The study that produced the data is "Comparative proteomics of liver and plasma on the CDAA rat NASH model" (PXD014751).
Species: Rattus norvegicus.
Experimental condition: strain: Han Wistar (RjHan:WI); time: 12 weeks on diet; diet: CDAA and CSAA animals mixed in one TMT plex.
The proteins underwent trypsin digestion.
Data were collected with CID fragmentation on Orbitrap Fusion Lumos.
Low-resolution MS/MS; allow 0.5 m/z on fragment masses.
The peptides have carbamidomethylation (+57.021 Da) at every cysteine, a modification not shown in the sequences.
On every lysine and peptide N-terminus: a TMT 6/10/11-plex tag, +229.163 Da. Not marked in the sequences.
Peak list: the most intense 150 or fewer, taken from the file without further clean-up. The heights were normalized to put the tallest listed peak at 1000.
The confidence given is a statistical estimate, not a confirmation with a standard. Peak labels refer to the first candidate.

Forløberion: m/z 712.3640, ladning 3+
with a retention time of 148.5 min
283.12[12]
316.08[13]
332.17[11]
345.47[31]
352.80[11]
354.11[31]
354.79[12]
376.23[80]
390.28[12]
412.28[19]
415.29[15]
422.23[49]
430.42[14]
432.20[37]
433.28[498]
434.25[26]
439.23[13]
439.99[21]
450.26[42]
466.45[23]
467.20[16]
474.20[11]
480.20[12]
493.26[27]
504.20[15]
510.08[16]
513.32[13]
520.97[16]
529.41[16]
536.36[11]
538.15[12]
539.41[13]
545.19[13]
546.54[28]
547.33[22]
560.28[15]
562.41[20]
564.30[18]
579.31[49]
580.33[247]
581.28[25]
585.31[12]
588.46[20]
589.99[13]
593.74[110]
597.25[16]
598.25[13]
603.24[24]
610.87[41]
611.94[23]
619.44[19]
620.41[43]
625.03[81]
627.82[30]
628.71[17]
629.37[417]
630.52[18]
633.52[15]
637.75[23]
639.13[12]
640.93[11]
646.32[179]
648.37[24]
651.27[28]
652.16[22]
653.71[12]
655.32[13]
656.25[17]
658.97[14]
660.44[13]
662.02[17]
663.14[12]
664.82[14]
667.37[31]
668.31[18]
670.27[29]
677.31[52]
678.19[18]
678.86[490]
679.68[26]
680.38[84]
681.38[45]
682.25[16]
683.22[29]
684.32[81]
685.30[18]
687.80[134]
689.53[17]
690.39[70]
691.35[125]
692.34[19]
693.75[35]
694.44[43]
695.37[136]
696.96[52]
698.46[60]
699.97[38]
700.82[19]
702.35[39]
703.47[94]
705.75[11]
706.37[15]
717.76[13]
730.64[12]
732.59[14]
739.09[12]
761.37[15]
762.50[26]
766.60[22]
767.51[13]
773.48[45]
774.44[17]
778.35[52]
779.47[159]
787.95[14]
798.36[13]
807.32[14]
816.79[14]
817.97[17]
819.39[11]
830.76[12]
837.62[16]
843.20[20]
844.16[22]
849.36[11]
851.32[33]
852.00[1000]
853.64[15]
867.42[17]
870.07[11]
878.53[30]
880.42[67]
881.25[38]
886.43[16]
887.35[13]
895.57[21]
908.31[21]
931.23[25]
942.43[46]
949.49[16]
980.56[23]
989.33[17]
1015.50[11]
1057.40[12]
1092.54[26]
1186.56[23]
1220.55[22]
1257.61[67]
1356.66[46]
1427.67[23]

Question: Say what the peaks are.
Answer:
  376.23 y1
  433.28 y2
  580.33 y3
  779.47 y5
  878.53 y6
  450.26 b2
  651.27 b4
  942.43 b6
  1186.56 b8
  593.74 b8^2
  1257.61 b9
  629.37 b9^2
  1427.67 b11
  852.00 b13^2
  880.42 b14^2
  690.39 y4-H2O
  691.35 y4-NH3
  432.20 b2-H2O
  422.23 a2
  678.86 y10^2 or b10^2
  434.25 y2 iso1
  581.28 y3 iso1
  692.34 y4-NH3 iso1

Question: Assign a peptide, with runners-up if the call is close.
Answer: GYNSQYDEAVAQFGK (confidence 99%)

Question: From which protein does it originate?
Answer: Nuclear autoantigenic sperm protein (Nasp, Q66HD3), residues 583 to 597.

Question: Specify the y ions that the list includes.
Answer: y1, y2, y3, y5 and y6.

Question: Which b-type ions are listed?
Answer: b2, b4, b6, b8, b9, b11, b13 and b14.